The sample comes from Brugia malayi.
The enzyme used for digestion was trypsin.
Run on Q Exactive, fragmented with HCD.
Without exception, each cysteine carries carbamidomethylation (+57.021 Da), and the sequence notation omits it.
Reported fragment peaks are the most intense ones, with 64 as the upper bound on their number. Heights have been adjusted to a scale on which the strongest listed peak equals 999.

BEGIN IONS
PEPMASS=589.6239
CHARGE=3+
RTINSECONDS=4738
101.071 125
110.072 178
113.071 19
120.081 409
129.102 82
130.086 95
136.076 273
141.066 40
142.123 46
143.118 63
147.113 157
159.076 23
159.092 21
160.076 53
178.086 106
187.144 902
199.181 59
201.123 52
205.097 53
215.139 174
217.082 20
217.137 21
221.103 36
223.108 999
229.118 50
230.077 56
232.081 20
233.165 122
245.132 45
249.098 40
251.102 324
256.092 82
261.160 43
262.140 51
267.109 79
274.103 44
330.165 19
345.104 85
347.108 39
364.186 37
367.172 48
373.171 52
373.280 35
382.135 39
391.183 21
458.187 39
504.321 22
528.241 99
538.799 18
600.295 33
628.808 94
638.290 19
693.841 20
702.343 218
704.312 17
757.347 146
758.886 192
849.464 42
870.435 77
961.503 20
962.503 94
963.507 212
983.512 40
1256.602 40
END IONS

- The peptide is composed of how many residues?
  Peptide length = 15 residues.

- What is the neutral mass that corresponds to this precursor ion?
  1765.850 Da, i.e. (m/z − 1.00728) × 3.

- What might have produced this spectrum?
  SYLFGTDLITQHEDK
How sure: 0.99
Not ruled out: none

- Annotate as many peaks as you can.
  imm. Q 101.071; imm. H 110.072; imm. F 120.081; y1-H2O 129.102; y1-NH3 130.086; imm. Y 136.076; internal-GT-H2O 141.066; y1 147.113; internal-GT 159.076; internal-IT-CO 187.144; internal-DL-CO 201.123; internal-FG 205.097; internal-IT 215.139; internal-TD 217.082; a2 223.108; internal-DL 229.118; internal-LF-CO 233.165; internal-HE-H2O 249.098; b2 251.102; internal-GTD-H2O 256.092; internal-LF 261.160; y2 262.140; internal-HE 267.109; internal-GTD 274.103; internal-TDL 330.165; b3 364.186; internal-TQH 367.172; y3-H2O 373.171; internal-HED 382.135; y3 391.183; y4 528.241; y10++ 600.295; y11++ 628.808; y5-H2O 638.290; y12++ 702.343; y6 757.347; y13++ 758.886; y7 870.435; y8 983.512; y11 1256.602